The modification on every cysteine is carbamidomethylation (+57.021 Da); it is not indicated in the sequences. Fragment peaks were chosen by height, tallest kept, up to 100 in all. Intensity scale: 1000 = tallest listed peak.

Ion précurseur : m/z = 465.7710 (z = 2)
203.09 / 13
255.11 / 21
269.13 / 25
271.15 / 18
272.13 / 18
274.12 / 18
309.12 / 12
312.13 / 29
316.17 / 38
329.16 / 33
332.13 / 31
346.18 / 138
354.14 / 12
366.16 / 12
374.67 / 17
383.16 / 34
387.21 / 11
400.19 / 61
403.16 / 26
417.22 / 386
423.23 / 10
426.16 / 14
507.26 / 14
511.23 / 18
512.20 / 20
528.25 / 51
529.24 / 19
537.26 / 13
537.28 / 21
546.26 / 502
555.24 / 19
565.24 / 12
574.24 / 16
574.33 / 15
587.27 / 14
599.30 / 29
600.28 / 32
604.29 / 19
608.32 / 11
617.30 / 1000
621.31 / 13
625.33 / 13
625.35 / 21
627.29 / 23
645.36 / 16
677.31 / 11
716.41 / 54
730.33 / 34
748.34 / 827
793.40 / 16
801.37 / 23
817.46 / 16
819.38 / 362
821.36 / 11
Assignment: LTAAQATVR (confidence 90%)
Modifications: none
Mass error: -2.1 ppm
Matched intensity: 2%
Bonds covered: 4 of 8
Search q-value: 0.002
Taxon: Caulobacter vibrioides
Measured neutral mass: 929.527 Da
Order taken from the database: Q5-R9
Explained peaks: 716.41 y7 | 645.36 y6 | 817.46 y8 | 574.33 y5
Probably co-isolated: LAMAEAGNR/2 at m/z 466.73, with 316.17 b3 | 346.18 y3 | 387.21 b4 | 417.22 y4 | 546.26 y5 | 617.30 y6 | 748.34 y7 | 819.38 y8

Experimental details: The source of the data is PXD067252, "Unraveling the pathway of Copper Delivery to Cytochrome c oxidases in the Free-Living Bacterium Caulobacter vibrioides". Biological source: Caulobacter vibrioides NA1000. Sample conditions: strain: NA1000; material: whole cells. The proteins had been digested by trypsin. Instrument = timsTOF Pro.